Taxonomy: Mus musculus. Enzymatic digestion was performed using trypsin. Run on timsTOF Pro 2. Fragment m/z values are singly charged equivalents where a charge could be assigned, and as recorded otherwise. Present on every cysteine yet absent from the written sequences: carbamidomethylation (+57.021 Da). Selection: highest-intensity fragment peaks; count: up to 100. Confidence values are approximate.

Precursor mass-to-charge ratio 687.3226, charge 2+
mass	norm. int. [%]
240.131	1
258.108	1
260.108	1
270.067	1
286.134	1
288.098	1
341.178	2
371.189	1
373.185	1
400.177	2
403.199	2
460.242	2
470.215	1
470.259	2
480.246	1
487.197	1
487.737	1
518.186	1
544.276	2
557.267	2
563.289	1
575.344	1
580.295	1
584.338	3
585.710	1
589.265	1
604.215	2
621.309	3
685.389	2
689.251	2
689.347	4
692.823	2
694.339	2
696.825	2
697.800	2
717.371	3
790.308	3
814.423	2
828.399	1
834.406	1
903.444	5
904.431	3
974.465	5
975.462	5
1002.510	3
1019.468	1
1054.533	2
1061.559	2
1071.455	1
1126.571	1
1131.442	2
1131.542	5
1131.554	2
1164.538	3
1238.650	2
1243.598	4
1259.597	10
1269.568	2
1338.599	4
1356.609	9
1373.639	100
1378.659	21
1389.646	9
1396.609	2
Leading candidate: NGDICETPDKPK, highly likely, 90%
Monoisotopic mass: 1372.6293 Da; Error: +1.0 ppm; Cleavages seen: 6 of 11; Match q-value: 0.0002; Neutral mass: 1372.631 Da
Annotation:
584.338: y5
685.389: y6
814.423: y7
974.465: y8
487.737: y8(2+)
544.276: y9(2+)
1259.597: y11
400.177: b4
689.251: b6
790.308: b7
470.259: y4-NH3
270.067: b3-NH3
1373.639: precursor
975.462: y8+i